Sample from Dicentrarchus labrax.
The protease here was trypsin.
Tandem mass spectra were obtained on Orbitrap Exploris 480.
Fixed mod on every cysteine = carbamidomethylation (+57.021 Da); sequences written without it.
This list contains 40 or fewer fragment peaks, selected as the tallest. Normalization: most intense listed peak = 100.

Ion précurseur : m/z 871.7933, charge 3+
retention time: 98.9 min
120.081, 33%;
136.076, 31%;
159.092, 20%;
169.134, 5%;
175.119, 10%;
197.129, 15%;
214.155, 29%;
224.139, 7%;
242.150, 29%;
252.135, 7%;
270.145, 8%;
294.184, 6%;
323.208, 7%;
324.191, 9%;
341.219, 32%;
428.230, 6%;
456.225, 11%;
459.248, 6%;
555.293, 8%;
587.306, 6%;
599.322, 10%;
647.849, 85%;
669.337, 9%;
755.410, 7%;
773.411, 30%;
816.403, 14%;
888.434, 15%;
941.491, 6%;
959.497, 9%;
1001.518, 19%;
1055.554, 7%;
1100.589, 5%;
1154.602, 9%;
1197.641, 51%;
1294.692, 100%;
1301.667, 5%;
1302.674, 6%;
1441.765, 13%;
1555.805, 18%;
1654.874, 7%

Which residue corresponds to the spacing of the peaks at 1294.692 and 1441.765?
Delta = 147.073; match: phenylalanine (F) (residue mass 147.068).

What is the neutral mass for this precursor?
2612.358 Da, found by subtracting 1.00728 from the m/z and multiplying the difference by 3.

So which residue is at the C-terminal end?
Residue: arginine (R).

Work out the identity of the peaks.
175.119 is y1, 459.248 is y3, 587.306 is y4, 888.434 is y7, 1001.518 is y8, 1100.589 is y9, 1197.641 is y10, 599.322 is y10++, 1294.692 is y11, 647.849 is y11++, 1441.765 is y12, 1555.805 is y13, 1654.874 is y14, 1055.554 is y18++, 242.150 is b2, 341.219 is b3, 959.497 is b8, 224.139 is b2-H2O, 323.208 is b3-H2O, 324.191 is b3-NH3, 755.410 is b7-H2O, 941.491 is b8-H2O, 1154.602 is b10-H2O, 1301.667 is b11-H2O, 214.155 is a2, 169.134 is PV-CO internal, 197.129 is PV internal, 252.135 is PTA-H2O internal, 270.145 is PTA internal, 294.184 is PPV internal, 456.225 is PTAW internal, 555.293 is PTAWV internal, 669.337 is PTAWVN internal, 120.081 is imm. F, 136.076 is imm. Y, 159.092 is imm. W, 1302.674 is b11-H2O M+1

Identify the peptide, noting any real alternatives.
QLVYPTAWVNFPPVLDSVQFHR (prob. 0.99)

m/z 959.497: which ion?
m/z 959.497 is assigned as b8, that is, the first 8 residues (QLVYPTAW), charge 1+.

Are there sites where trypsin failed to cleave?
No, none.

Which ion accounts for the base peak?
You are looking at y11 at m/z 1294.692, which corresponds to the last 11 residues (PPVLDSVQFHR), charge 1+.